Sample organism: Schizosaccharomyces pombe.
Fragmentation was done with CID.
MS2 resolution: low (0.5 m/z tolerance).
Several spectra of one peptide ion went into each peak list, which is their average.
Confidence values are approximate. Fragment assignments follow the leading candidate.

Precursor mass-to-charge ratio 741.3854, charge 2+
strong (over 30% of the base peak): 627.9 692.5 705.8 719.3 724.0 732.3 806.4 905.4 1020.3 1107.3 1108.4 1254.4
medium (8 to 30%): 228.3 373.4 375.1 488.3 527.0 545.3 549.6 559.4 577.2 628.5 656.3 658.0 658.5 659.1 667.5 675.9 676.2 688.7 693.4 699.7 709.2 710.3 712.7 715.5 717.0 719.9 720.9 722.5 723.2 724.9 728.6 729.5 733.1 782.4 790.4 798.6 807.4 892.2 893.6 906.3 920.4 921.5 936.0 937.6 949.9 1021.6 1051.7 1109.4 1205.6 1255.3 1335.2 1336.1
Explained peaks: y3 +LLK = 373.4, y4 +D = 488.3, y5 +G = 545.3, y6 +F = 692.5, y7 +N = 806.4, y8 +V = 905.4, y9 +D = 1020.3, y10 +S = 1107.3, y11 +F = 1254.4, y11^2 = 627.9, b3 +LNF = 375.1, b5 +SD = 577.2, b6 +V = 676.2, b7 +N = 790.4, b6-NH3 = 659.1, precursor-H2O^2 = 732.3, y6+i = 693.4, y7+i = 807.4, y8+i = 906.3, y10+i = 1108.4, y11+i = 1255.3
Leading candidate: LNFSDVNFGDLLK - 99%
Modifications: none
Chemical formula: C68H104N16O21
Cleavages seen: 9 of 12
Protein match: Protein transport protein sec39 (sec39, O14266)
Position in protein: 295-307
Species: Schizosaccharomyces pombe
Order taken from the database: L1-N2, L11-K13